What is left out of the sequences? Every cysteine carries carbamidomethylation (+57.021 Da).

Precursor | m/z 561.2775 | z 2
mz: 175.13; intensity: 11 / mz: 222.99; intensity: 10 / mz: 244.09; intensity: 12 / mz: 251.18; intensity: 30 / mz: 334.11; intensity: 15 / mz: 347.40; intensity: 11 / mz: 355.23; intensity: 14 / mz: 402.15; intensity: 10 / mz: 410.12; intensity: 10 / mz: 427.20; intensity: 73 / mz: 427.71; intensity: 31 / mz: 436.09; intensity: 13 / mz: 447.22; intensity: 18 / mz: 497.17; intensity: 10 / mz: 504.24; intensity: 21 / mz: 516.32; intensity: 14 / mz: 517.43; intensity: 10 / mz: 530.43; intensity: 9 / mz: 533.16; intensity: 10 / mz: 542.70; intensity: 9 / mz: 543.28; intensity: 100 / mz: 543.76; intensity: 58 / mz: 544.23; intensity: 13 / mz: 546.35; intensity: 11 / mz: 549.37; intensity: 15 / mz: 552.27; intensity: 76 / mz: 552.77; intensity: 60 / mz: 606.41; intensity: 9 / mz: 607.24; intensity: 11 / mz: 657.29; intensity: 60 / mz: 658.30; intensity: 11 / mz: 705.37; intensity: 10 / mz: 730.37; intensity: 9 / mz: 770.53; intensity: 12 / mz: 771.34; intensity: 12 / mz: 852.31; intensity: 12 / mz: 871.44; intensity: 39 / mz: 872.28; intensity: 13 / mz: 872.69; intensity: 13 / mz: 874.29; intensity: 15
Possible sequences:
#1 YSTIYM(ox)VTK 99%
Chemical formula: C51H80N10O16S
Monoisotopic mass: 1120.5474 Da
Share of listed intensity explained: 34%
Cleavages seen: 5 of 8
Protein's organism: Prymnesium parvum
Neutral mass: 1120.540 Da
Order not shown by the fragments: Y1-S2, Y5-M6, T8-K9
Marked peaks:
222.99 a2
251.18 b2
334.11 b3-H2O
347.40 y3
447.22 b4-H2O
552.27 precursor-H2O 2+
657.29 y5
658.30 y5 13C
770.53 y6
871.44 y7
872.28 y7 13C
874.29 b7

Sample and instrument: The sample under study is from Prymnesium parvum. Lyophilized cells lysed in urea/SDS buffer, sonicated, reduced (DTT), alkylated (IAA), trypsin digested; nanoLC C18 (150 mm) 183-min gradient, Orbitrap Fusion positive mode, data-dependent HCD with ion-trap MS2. Sample conditions: strain: 12B1; material: lyophilized cell pellet; extract: tryptic peptides (urea/SDS lysate). Proteins were proteolysed with trypsin. Fragmentation: CID; instrument: Orbitrap Fusion. The fragment scans are low resolution (about ±0.5 m/z).